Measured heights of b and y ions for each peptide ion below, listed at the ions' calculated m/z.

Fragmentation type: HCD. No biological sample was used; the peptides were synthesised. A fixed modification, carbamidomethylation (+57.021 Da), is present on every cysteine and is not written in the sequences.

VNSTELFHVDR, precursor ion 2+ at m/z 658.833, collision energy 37
mz=175.1190 int=88 <y1>
mz=214.1186 int=53 <b2>
mz=290.1459 int=22 <y2>
mz=301.1506 int=11 <b3>
mz=337.1745 int=7 <y5²⁺>
mz=389.2143 int=39 <y3>
mz=393.7165 int=9 <y6²⁺>
mz=402.1983 int=1 <b4>
mz=458.2378 int=2 <y7²⁺>
mz=508.7616 int=6 <y8²⁺>
mz=526.2732 int=77 <y4>
mz=552.2776 int=7 <y9²⁺>
mz=609.2991 int=4 <y10²⁺>
mz=673.3416 int=100 <y5>
mz=786.4257 int=78 <y6>
mz=915.4683 int=59 <y7>
mz=928.4523 int=2 <b8>
mz=1016.5160 int=43 <y8>
mz=1103.5480 int=74 <y9>
mz=1217.5909 int=17 <y10>

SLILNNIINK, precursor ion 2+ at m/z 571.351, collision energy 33
mz=147.1128 int=15 <y1>
mz=201.1234 int=100 <b2>
mz=261.1557 int=46 <y2>
mz=314.2074 int=43 <b3>
mz=374.2398 int=37 <y3>
mz=414.7505 int=3 <y7²⁺>
mz=471.2926 int=4 <y8²⁺>
mz=487.3239 int=10 <y4>
mz=541.3344 int=2 <b5>
mz=601.3668 int=18 <y5>
mz=655.3774 int=4 <b6>
mz=715.4097 int=71 <y6>
mz=768.4614 int=4 <b7>
mz=828.4938 int=88 <y7>
mz=941.5778 int=46 <y8>

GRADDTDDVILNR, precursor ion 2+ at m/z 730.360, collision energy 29
mz=175.1190 int=41 <y1>
mz=214.1299 int=16 <b2>
mz=285.1670 int=3 <b3>
mz=289.1619 int=11 <y2>
mz=400.1939 int=57 <b4>
mz=402.2459 int=16 <y3>
mz=423.6649 int=3 <b8²⁺>
mz=473.1991 int=7 <b9²⁺>
mz=515.2208 int=100 <b5>
mz=515.3300 int=14 <y4>
mz=529.7411 int=5 <b10²⁺>
mz=614.3984 int=99 <y5>
mz=701.8497 int=5 <y12²⁺>
mz=729.4254 int=64 <y6>
mz=844.4523 int=10 <y7>
mz=846.3224 int=88 <b8>
mz=1058.4749 int=28 <b10>
mz=1060.5270 int=39 <y9>
mz=1171.5590 int=14 <b11>
mz=1175.5538 int=10 <y10>
mz=1246.5909 int=27 <y11>
mz=1285.6019 int=22 <b12>

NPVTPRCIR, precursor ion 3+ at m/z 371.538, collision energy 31
mz=175.1190 int=16 <y1>
mz=288.2030 int=4 <y2>
mz=302.6710 int=6 <y4²⁺>
mz=351.1974 int=100 <y5²⁺>
mz=401.7213 int=36 <y6²⁺>
mz=448.2337 int=18 <y3>
mz=451.2555 int=49 <y7²⁺>
mz=499.7818 int=29 <y8²⁺>

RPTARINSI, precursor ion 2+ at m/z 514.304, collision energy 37
mz=132.1019 int=11 <y1>
mz=219.1339 int=22 <y2>
mz=254.1611 int=7 <b2>
mz=291.6772 int=19 <b5²⁺>
mz=348.2192 int=4 <b6²⁺>
mz=405.2407 int=11 <b7²⁺>
mz=426.2459 int=19 <b4>
mz=436.2534 int=15 <y8²⁺>
mz=448.7567 int=19 <b8²⁺>
mz=673.3992 int=11 <y6>
mz=774.4468 int=19 <y7>
mz=871.4996 int=100 <y8>

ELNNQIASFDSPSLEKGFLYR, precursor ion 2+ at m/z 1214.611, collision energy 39
mz=175.1190 int=34 <y1>
mz=243.1339 int=19 <b2>
mz=338.1823 int=21 <y2>
mz=451.2664 int=11 <y3>
mz=471.2198 int=22 <b4>
mz=598.3348 int=12 <y4>
mz=599.2784 int=23 <b5>
mz=605.3350 int=3 <y10²⁺>
mz=648.8510 int=3 <y11²⁺>
mz=655.3562 int=38 <y5>
mz=712.3624 int=3 <b6>
mz=783.4512 int=56 <y6>
mz=912.4938 int=17 <y7>
mz=1025.5779 int=9 <y8>
mz=1112.6099 int=9 <y9>
mz=1209.6626 int=54 <y10>
mz=1296.6947 int=100 <y11>
mz=1411.7216 int=30 <y12>
mz=1558.7900 int=16 <y13>
mz=1645.8220 int=27 <y14>
mz=1716.8591 int=38 <y15>
mz=1829.9432 int=10 <y16>